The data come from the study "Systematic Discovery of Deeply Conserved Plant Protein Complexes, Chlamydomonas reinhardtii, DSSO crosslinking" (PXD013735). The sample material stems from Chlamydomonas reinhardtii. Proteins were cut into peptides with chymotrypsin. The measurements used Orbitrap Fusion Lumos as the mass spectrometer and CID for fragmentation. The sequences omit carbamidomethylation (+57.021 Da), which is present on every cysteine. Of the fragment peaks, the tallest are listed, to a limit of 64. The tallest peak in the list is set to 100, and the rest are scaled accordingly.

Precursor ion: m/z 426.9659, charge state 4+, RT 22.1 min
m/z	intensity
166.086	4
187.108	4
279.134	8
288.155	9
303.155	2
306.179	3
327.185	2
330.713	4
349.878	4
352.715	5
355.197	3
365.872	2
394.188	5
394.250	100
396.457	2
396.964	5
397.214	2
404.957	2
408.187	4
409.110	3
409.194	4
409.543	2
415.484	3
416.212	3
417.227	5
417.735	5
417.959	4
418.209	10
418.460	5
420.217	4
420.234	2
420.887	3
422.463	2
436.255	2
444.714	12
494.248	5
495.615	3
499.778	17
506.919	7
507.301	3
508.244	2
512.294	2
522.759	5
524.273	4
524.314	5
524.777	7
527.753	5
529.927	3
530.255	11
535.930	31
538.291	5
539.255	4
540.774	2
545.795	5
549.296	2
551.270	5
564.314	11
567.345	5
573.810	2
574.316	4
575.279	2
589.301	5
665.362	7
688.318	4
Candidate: VSRFNGGVAPDHSKSF - 99%
Formula: C75H113N23O23; Monoisotopic mass: 1703.8380 Da; Mass error: -2.0 ppm; Bonds covered: 9 of 15; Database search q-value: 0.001; Protein: Crossover junction endonuclease MUS81-like HHH domain-containing protein (CHLRE_09g388726v5, A0A2K3DDZ0); Neutral mass: 1703.834 Da; Residues whose order the peaks leave open: R3-N5, P10-D11, H12-S15
Peak annotations: 535.930 -> y(15)³⁺, 444.714 -> y(8)²⁺, 506.919 -> y(14)³⁺, 494.248 -> y(9)²⁺, 522.759 -> y(10)²⁺, 551.270 -> y(11)²⁺, 409.194 -> y(7)²⁺, 187.108 -> b(2), 166.086 -> y(1), 303.155 -> y(5)²⁺, 422.463 -> p-H2O⁴⁺